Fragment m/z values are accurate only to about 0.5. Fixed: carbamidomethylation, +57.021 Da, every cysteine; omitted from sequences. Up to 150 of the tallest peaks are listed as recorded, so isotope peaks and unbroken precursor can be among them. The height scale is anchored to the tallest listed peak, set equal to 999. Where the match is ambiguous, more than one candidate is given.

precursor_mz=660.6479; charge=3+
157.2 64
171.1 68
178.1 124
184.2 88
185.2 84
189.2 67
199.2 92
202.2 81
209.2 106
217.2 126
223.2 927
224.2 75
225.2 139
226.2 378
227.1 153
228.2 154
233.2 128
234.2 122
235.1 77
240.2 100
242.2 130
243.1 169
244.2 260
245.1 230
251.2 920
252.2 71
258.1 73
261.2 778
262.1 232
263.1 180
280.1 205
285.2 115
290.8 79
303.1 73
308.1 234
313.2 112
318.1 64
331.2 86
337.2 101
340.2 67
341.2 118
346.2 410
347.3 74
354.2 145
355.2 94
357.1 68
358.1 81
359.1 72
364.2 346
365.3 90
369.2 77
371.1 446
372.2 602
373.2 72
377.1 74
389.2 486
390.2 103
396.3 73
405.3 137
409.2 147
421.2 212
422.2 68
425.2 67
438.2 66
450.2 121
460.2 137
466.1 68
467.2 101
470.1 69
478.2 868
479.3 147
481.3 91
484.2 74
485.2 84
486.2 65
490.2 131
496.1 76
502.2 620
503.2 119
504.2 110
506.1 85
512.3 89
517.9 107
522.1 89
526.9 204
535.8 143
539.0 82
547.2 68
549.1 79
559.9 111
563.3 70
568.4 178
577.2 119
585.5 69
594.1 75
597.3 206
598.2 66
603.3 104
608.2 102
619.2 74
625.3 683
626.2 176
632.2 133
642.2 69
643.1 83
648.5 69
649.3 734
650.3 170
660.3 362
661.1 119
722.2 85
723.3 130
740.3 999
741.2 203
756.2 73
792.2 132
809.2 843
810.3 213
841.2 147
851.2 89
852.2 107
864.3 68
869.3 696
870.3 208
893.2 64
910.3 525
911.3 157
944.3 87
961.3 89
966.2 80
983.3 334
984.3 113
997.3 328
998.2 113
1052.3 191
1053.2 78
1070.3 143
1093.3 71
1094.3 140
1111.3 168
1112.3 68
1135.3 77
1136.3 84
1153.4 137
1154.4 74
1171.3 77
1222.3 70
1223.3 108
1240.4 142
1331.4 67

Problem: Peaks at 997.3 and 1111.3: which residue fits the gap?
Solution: Delta = 114.0; match: asparagine (N) (residue mass 114.0).

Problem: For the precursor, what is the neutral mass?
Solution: Applying (m/z − 1.00728) × 3 yields 1978.922 Da.

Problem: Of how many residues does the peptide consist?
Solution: It has 16 residues.

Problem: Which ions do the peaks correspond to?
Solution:
m/z 261.2: y2 +NK
m/z 389.2: y3 +Q
m/z 502.2: y4 +L
m/z 649.3: y5 +F
m/z 809.2: y6 +C
m/z 910.3: y7 +T
m/z 997.3: y8 +S
m/z 1111.3: y9 +N
m/z 1240.4: y10 +E
m/z 251.2: b2 +HI
m/z 364.2: b3 +L
m/z 478.2: b4 +N
m/z 625.3: b5 +F
m/z 313.2: b5(2+)
m/z 740.3: b6 +D
m/z 869.3: b7 +E
m/z 983.3: b8 +N
m/z 1070.3: b9 +S
m/z 535.8: b9(2+)
m/z 1171.3: b10 +T
m/z 1331.4: b11 +C
m/z 485.2: y4-NH3
m/z 632.2: y5-NH3
m/z 346.2: b3-H2O
m/z 460.2: b4-H2O
m/z 608.2: b5-NH3
m/z 722.2: b6-H2O
m/z 723.3: b6-NH3
m/z 223.2: a2
m/z 371.1: y3-H2O or b6(2+)
m/z 365.3: b3 isotope
m/z 390.2: y3 isotope
m/z 479.3: b4 isotope
m/z 503.2: y4 isotope
m/z 626.2: b5 isotope
m/z 650.3: y5 isotope
m/z 741.2: b6 isotope
m/z 810.3: y6 isotope
m/z 870.3: b7 isotope
m/z 911.3: y7 isotope
m/z 984.3: b8 isotope
m/z 998.2: y8 isotope
m/z 1112.3: y9 isotope

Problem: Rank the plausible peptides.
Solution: HILNFDENSTCFLQNK, 99%

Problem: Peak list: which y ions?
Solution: y2, y3, y4, y5, y6, y7, y8, y9 and y10.

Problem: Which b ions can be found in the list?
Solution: b2, b3, b4, b5, b6, b7, b8, b9, b10 and b11.

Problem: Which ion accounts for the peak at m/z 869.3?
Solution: You are looking at b7 at m/z 869.3, which corresponds to the first 7 residues (HILNFDE), charge 1+.

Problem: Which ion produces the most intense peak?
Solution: m/z 740.3 is due to b6, that is, the first 6 residues (HILNFD), charge 1+.